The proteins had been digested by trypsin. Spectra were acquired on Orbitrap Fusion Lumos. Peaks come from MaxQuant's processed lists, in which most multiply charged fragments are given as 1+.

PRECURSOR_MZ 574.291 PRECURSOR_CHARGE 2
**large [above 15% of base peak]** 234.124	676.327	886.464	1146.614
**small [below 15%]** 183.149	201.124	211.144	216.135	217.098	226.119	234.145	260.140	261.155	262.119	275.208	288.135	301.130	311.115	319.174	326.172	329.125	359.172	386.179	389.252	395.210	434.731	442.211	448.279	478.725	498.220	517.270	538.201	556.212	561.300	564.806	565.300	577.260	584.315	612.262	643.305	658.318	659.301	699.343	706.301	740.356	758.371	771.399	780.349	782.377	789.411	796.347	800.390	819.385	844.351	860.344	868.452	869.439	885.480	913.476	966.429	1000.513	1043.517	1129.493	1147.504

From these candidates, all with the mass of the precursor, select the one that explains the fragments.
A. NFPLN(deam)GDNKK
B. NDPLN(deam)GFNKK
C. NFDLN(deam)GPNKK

A fits best. Ion matches (b and y): 10 for A, 4 for B and 5 for C.

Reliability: 99%
Explained peaks: y8 886.46, a2 234.12, y6 676.33, y7 789.41, int PL-CO 183.15, b2 262.12, y5 561.30, y8-H2O 868.45, int PL 211.14, b3 359.17, y6-H2O 658.32, y8-H2O^2 434.73, y9^2 517.27, y3 389.25, y8-NH3 869.44, y6-NH3 659.30, y7-H2O 771.40, int PLN(deam)GD 498.22, int PLN(deam) 326.17, y7^2 395.21, y2 275.21, int PLN(deam)GDN 612.26